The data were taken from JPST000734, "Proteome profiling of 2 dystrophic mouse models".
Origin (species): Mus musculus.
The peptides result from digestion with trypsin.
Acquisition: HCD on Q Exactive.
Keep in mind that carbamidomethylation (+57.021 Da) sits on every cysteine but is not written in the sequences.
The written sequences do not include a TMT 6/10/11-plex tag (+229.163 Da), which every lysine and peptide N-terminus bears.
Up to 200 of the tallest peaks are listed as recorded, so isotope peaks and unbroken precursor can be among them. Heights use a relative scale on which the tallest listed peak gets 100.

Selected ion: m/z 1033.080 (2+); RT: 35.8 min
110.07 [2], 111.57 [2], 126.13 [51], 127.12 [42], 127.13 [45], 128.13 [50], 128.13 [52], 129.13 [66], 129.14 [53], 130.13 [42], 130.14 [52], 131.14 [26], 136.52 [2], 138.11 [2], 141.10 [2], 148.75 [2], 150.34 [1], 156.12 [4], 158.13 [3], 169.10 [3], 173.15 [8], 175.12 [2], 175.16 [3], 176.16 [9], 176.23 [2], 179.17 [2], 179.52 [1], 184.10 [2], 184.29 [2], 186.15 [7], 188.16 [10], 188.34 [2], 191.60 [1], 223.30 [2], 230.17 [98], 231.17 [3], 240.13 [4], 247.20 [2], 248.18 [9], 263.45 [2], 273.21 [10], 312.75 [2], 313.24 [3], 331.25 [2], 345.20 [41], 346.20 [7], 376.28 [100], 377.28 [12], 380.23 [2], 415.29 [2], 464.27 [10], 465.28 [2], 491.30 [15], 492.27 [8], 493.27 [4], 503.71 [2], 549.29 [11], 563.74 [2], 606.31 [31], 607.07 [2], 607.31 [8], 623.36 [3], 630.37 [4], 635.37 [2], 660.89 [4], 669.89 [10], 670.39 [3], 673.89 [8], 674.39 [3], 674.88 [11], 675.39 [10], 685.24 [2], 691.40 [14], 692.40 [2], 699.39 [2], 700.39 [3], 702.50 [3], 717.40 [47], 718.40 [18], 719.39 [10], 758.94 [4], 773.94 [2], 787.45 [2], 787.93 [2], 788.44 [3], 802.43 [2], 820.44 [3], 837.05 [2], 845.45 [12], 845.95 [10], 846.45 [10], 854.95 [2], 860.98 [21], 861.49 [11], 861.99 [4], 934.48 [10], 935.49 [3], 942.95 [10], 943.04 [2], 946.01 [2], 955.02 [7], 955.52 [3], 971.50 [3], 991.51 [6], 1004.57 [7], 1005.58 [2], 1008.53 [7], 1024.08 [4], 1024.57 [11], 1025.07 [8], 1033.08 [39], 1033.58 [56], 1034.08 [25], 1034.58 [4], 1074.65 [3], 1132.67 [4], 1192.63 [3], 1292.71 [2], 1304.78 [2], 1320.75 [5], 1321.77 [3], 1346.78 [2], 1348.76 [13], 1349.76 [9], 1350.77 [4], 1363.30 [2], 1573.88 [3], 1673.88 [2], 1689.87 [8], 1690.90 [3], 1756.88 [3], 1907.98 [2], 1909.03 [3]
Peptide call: DFGGITNGKPEDK (0.99)
Chemical formula: C83[13C]12H152N19[15N]3O28
Calculated mass: 2064.1460 Da
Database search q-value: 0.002
Protein match: Complex I assembly factor ACAD9, mitochondrial (Acad9, Q8JZN5)
Organism: Mus musculus
Neutral mass: 2064.145 Da
Identified fragments:
mz,ion
126.13,tag reporter
127.12,tag reporter
127.13,tag reporter
128.13,tag reporter
128.13,tag reporter
129.13,tag reporter
129.14,tag reporter
130.13,tag reporter
130.14,tag reporter
131.14,tag reporter
230.17,whole tag
231.17,whole tag+i
345.20,b1
346.20,b1+i
376.28,y1
377.28,y1+i
415.29,internal GK
464.27,a2
465.28,a2+i
491.30,y2
492.27,b2
493.27,b2+i
549.29,b3
606.31,b4
607.31,b4+i
623.36,y7^2
630.37,internal TNGK
673.89,y8^2
674.39,y8^2+i
674.88,b9^2
675.39,b9^2+i
691.40,a5
692.40,a5+i
699.39,y4-18
717.40,y4
718.40,y4+i
719.39,b5
758.94,y10^2
787.45,y11^2
787.93,b11^2
788.44,b11^2+i
802.43,b6-18
820.44,b6
845.45,b12^2
845.95,b12^2+i
846.45,b12^2+2i
860.98,y12^2
861.49,y12^2+i
861.99,y12^2+2i
934.48,b7
935.49,b7+i
991.51,b8
1024.08,prec-18^2
1024.57,prec-17^2
1025.07,prec-17^2+i
1033.08,prec^2
1033.58,prec^2+i
1034.08,prec^2+2i
1034.58,prec^2+3i
1074.65,y5
1348.76,b9
1349.76,b9+i
1350.77,b9+2i
1573.88,y11
1689.87,b12